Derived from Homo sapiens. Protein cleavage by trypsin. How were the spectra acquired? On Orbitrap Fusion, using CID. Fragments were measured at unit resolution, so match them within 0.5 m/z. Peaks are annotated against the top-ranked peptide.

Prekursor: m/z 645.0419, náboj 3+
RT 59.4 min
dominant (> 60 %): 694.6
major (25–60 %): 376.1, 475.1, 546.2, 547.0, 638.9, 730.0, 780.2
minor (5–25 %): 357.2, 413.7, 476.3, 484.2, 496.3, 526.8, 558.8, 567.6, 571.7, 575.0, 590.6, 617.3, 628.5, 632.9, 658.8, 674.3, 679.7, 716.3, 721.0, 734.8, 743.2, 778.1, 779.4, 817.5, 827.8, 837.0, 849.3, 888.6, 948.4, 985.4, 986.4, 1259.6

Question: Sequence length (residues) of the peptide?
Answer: Its length is 15 residues.

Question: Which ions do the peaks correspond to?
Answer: y1 = 376.1 | y2 = 475.1 | y3 = 546.2 | y4 = 617.3 | y6 = 817.5 | y12(2+) = 780.2 | y13(2+) = 837.0 | b11(2+) = 658.8 | b12(2+) = 694.6 | b14(2+) = 779.4 | b3-H2O = 357.2 | b8-H2O = 985.4 | y8(2+) or b9(2+) = 558.8 | b13-H2O(2+) or y11-NH3(2+) = 721.0 | p-H2O(3+) = 638.9

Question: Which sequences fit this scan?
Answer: IFNTNNLWISLAAVK(tmt) (0.99)

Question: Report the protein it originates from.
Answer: UTP--glucose-1-phosphate uridylyltransferase (UGP2, Q16851), residues 326 to 340.

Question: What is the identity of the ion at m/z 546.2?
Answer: That peak, m/z 546.2, is y3: the last 3 residues (AVK), charge 1+.